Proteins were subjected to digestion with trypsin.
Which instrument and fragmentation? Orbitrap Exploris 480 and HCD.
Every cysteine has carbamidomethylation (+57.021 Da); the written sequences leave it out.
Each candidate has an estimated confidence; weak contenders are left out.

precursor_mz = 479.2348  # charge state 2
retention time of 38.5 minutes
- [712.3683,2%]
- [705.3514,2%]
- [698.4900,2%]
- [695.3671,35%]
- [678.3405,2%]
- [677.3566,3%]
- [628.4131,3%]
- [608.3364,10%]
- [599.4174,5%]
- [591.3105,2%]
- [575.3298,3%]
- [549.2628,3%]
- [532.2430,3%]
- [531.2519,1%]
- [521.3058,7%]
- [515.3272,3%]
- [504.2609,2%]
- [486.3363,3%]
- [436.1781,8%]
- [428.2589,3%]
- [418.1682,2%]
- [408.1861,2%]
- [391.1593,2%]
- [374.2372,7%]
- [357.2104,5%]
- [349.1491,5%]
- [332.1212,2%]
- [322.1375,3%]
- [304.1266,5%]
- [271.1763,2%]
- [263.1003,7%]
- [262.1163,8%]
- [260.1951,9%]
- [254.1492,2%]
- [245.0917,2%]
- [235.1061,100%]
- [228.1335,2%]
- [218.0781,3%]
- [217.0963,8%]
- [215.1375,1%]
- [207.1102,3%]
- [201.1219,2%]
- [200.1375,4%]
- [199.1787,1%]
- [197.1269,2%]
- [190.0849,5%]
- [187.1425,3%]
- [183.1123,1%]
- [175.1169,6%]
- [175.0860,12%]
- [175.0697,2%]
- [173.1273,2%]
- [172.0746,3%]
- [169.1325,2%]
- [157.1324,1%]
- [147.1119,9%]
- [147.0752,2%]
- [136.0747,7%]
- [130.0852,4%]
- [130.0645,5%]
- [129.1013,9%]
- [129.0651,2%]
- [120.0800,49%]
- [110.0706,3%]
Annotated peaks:
ion	m/z
immonium F	120.0800
y1-H2O	129.1013
y1-NH3	130.0852
int(SS-CO)	147.0752
y1	147.1119
int(SS)	175.0697
int(NL-CO)	200.1375
int(NL)	228.1335
a2	235.1061
b2-H2O	245.0917
y2	260.1951
int(FN)	262.1163
b2	263.1003
a3	322.1375
b3-H2O	332.1212
int(SFN)	349.1491
y3-NH3	357.2104
y3	374.2372
int(SSFN)	436.1781
y4	521.3058
y5-NH3	591.3105
y5	608.3364
y6-H2O	677.3566
y6-NH3	678.3405
y6	695.3671
Interpretation: DFSSFNLK
Probability: 99%
Modified residues: none; Monoisotopic mass: 956.4603 Da; Mass error: -5.5 ppm; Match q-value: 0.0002; Observed mass: 956.455 Da